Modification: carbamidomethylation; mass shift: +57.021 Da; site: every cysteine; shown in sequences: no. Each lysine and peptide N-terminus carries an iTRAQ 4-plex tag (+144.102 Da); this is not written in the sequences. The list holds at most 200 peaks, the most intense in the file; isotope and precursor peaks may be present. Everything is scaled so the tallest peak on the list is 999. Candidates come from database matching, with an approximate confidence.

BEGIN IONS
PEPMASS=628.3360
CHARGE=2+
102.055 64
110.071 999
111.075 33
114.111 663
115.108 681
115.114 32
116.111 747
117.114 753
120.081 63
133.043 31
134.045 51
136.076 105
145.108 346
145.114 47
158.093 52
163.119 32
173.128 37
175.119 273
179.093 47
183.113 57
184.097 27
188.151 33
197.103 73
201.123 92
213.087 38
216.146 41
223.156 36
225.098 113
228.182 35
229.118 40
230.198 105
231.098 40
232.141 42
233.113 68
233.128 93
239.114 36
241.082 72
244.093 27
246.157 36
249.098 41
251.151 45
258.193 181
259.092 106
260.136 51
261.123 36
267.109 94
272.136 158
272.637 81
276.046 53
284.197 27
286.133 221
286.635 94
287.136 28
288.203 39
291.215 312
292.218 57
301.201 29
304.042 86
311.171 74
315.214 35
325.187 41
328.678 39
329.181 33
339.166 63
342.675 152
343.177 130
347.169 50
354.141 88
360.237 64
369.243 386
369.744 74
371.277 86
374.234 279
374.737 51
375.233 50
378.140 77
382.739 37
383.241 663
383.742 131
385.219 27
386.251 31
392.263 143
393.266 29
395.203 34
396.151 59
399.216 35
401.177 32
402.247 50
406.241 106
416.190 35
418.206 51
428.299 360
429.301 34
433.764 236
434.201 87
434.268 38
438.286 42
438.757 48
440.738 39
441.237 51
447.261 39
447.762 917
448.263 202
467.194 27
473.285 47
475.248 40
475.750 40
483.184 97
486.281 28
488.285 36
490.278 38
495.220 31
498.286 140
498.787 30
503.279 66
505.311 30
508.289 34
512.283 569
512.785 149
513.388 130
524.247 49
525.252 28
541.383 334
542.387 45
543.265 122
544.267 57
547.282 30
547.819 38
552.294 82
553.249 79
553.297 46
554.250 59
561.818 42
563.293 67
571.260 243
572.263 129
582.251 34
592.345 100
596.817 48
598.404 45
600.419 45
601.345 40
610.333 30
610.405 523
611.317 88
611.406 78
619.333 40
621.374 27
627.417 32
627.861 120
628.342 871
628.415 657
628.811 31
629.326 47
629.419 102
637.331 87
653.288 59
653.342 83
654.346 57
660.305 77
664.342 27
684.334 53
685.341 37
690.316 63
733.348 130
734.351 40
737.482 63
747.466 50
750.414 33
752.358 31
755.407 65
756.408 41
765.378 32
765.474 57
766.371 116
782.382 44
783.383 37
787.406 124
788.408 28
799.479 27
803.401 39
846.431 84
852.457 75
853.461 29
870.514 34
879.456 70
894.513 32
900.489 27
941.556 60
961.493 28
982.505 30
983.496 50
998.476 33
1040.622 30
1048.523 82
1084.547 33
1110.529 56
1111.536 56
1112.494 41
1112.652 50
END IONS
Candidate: ILGISHEEVD - near certain
Elemental formula: C52[13C]3H90N13[15N]O19; Error: -0.3 ppm; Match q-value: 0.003; Order not shown by the fragments: S5-H6
Explained peaks: 134.045: y1+; 233.113: y2+; 998.476: y9+; 258.193: b1+; 371.277: b2+; 428.299: b3+; 541.383: b4+; 765.474: b6+; 383.241: b6++; 894.513: b7+; 447.762: b7++; 512.283: b8++; 561.818: b9++; 610.405: b5-H2O+; 747.466: b6-H2O+; 374.234: b6-H2O++; 438.757: b7-H2O++; 503.279: b8-H2O++; 230.198: a1+; 513.388: a4+; 737.482: a6+; 619.333: parent-H2O++; 173.128: IS-CO internal; 183.113: IS-H2O internal; 197.103: SH-CO internal; 201.123: IS internal; 225.098: SH internal; 229.118: EV internal; 231.098: EE-CO internal; 239.114: HE-CO internal; 241.082: EE-H2O internal; 249.098: HE-H2O internal; 259.092: EE internal; 267.109: HE internal; 284.197: LGI internal; 354.141: SHE internal; 378.140: HEE-H2O internal; 395.203: GISH internal; 396.151: HEE internal; 483.184: SHEE internal; 495.220: HEEV internal; 102.055: Imm-E; 110.071: Imm-H; 145.108: intact tag; 114.111: reporter; 115.108: reporter; 115.114: reporter; 116.111: reporter; 117.114: reporter; 111.075: Imm-H iso1; 374.737: b6-H2O++ iso1; 383.742: b6++ iso1; 429.301: b3+ iso1; 448.263: b7++ iso1; 512.785: b8++ iso1; 542.387: b4+ iso1; 611.406: b5-H2O+ iso1

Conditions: organism=Mus musculus. Sample conditions: material: sperm; itraq mix: Cmtm4 knockout and wild type. The proteins had been digested by trypsin. Acquisition was done on Q Exactive.